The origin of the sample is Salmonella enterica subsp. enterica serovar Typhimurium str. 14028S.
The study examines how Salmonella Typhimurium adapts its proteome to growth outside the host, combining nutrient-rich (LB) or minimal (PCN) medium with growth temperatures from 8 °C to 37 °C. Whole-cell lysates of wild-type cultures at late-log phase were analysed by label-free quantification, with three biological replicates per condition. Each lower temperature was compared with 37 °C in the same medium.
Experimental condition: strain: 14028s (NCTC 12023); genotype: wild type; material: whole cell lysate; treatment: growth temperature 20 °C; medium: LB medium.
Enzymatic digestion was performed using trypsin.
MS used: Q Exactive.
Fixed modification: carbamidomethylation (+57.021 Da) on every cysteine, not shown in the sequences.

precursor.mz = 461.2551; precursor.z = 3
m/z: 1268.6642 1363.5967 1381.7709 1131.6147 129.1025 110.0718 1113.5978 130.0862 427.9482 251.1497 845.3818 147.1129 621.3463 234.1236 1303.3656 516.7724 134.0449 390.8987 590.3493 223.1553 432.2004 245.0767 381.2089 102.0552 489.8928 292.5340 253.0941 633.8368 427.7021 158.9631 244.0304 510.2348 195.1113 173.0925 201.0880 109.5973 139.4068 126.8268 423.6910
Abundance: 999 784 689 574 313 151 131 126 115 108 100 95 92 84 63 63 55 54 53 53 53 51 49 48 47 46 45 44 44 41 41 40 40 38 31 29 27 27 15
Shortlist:
1) LHVRDNKEGSVK 90%
Chemical formula: C58H100N20O19 | Theoretical neutral mass: 1380.7474 Da | Mass error: -2.8 ppm | Intensity explained: 51% | Bond coverage: 5 of 11 | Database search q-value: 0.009 | Measured neutral mass: 1380.743 Da | Residues whose order the peaks leave open: R4-D5, N6-V11
Peaks accounted for: immonium E 102.0552; immonium H 110.0718; y1-18 129.1025; y1-17 130.0862; y1 147.1129; a2 223.1553; b2 251.1497; y7^2 381.2089; y9^2 516.7724; b5 621.3463; y10-18 1113.5978; y10 1131.6147; y11 1268.6642